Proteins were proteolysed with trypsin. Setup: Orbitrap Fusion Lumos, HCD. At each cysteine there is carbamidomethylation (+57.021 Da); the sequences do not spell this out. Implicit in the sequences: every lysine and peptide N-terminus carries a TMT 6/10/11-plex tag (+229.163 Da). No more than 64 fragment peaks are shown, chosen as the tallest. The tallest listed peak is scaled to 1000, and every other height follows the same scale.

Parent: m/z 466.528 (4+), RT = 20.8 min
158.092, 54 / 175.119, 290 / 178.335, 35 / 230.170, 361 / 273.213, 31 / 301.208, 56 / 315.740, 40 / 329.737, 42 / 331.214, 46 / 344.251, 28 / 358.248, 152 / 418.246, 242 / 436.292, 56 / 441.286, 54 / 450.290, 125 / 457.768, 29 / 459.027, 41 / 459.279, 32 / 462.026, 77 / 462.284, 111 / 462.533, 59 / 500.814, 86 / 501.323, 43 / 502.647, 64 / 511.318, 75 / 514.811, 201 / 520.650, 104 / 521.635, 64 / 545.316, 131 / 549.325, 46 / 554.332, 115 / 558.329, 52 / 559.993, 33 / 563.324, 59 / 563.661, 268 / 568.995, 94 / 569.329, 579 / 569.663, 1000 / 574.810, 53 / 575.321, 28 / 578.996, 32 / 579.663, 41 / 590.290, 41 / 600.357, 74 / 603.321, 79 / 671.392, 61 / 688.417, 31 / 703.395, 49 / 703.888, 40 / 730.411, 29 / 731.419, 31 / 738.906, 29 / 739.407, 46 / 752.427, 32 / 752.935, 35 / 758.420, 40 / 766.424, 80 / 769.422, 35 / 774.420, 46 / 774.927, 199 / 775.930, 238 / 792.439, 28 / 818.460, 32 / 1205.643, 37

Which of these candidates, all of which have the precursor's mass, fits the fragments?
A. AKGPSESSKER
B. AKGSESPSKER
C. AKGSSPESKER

A
Matched b and y ions: 15 for A, 12 for B and 12 for C.

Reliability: 0.99
Matched peaks: {"y1-NH3": 158.092, "y1": 175.119, "whole tag": 230.170, "a1": 273.213, "b1": 301.208, "b2(2+)": 329.737, "y3(2+)": 331.214, "b3(2+)": 358.248, "y5(2+)": 418.246, "b5-H2O(2+)": 441.286, "b5(2+)": 450.290, "p-H2O(4+)": 462.026, "b6(2+)": 514.811, "b9(3+)": 520.650, "y10(3+)": 521.635, "b7-H2O(2+)": 549.325, "b7(2+)": 558.329, "b10(3+)": 563.661, "y8(2+)": 574.810, "y9(2+)": 603.321, "y4-NH3": 731.419, "y5-NH3": 818.460, "y9": 1205.643}